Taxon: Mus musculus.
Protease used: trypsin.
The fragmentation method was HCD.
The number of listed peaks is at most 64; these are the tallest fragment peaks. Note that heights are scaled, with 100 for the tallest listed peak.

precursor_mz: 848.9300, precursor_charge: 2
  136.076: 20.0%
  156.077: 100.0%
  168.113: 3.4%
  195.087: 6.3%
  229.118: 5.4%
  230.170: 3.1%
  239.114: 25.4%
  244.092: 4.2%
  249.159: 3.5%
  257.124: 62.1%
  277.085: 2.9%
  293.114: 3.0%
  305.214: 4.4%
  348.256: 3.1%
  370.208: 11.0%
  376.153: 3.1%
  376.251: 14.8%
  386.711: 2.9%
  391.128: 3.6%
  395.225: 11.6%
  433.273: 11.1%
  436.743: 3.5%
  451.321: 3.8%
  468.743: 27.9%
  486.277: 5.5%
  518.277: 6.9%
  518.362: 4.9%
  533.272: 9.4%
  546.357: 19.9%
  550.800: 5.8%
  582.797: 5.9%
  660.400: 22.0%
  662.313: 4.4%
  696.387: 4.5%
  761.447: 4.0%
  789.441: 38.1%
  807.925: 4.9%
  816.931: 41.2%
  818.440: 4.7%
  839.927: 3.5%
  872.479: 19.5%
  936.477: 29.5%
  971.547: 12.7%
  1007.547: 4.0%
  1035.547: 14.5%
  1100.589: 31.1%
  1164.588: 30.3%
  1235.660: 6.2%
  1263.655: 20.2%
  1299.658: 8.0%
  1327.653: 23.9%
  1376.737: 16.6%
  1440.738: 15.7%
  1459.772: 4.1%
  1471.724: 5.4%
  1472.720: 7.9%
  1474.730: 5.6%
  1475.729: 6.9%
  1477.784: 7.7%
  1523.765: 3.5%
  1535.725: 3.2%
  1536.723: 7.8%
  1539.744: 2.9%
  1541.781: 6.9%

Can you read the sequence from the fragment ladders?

The precursor sits at m/z 848.9300 with charge 2+, so the neutral mass is 1695.845 Da.

With water plus a proton (19.018) as the starting point, the y ladder from the C-terminus reads:
y1 156.077: +137.059 = H
y2 257.124: +101.047 = T
y3 370.208: +113.084 = L/I
y4 533.272: +163.064 = Y
y5 662.313: +129.041 = E
MH+ exceeds the last y ion by 1034.54, corresponding to residues left unassigned

b ions read from the N-terminal end; the starting point is a proton (1.007):
b1 376.251: +375.244 = A with the terminal +304.21
b2 433.273: +57.022 = G
b3 546.357: +113.084 = L/I
b4 660.400: +114.043 = N
b5 789.441: +129.041 = E
b6 936.477: +147.036 = M(+15.99)
b7 1035.547: +99.070 = V
b8 1164.588: +129.041 = E
b9 1327.653: +163.065 = Y
b10 1440.738: +113.085 = L/I
b11 1541.781: +101.043 = T
Delta (MH+ - H2O - last b): 137.06 = H

The peptide matched here is [TMTpro]-AGLNEM[Oxidation]VEYITH; its mass is calculated as 1695.846 Da. These steps cannot tell L from I.

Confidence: 99%
Assignments:
136.076 → imm. Y
156.077 → y1
229.118 → internal VE
239.114 → y2-H2O
244.092 → internal NE
257.124 → y2
277.085 → internal EM[Oxidation]
293.114 → internal EY
305.214 → intact tag
348.256 → a1
370.208 → y3
376.153 → internal EM[Oxidation]V
376.251 → b1
391.128 → internal NEM[Oxidation]
433.273 → b2
518.362 → a3
533.272 → y4
546.357 → b3
660.400 → b4
662.313 → y5
761.447 → a5
789.441 → b5
816.931 → parent-CH4SO++
839.927 → parent-H2O++
872.479 → b6-CH4SO
936.477 → b6
971.547 → b7-CH4SO
1007.547 → a7
1035.547 → b7
1100.589 → b8-CH4SO
1164.588 → b8
1263.655 → b9-CH4SO
1299.658 → a9
1327.653 → b9
1376.737 → b10-CH4SO
1440.738 → b10
1477.784 → b11-CH4SO
1523.765 → b11-H2O
1541.781 → b11